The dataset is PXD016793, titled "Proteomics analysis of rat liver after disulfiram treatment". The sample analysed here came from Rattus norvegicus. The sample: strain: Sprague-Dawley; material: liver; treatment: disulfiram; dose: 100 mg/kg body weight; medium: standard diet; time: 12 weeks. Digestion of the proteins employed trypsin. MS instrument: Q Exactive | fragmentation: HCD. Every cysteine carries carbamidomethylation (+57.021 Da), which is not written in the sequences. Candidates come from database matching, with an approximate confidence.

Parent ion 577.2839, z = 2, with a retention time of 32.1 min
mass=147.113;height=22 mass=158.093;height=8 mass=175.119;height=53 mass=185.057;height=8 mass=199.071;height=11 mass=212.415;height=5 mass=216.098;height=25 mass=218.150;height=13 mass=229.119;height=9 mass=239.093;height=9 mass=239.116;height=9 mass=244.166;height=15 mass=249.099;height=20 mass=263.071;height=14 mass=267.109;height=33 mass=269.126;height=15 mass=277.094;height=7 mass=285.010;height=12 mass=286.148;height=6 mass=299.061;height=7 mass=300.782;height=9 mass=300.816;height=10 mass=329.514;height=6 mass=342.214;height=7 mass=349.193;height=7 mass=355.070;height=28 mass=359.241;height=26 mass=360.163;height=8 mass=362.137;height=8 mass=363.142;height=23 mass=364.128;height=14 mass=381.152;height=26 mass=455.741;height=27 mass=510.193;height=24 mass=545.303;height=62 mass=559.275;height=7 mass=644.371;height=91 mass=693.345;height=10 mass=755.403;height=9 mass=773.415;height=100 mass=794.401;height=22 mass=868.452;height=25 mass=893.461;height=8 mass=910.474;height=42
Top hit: NEHEVGEAIR
How sure: secure, 99%
Formula: C47H76N16O18
Theoretical neutral mass: 1152.5523 Da
Bond coverage: 6 of 9
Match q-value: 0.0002
Protein: Aldo-keto reductase family 1 member D1 (Akr1d1, P31210)
Location: 59-68
Precursor neutral mass: 1152.553 Da
Residues the ladder does not order: N1-E2, G6-E7, A8-I9
Assigned peaks: 158.093 [y1-NH3], 175.119 [y1], 216.098 [a2], 229.119 [internal EV], 239.116 [internal EH-CO], 249.099 [internal EH-H2O], 267.109 [internal EH], 342.214 [y3-NH3], 359.241 [y3], 363.142 [b3-H2O], 364.128 [b3-NH3], 381.152 [b3], 455.741 [y8^2], 510.193 [b4], 545.303 [y5], 644.371 [y6], 755.403 [y7-H2O], 773.415 [y7], 910.474 [y8]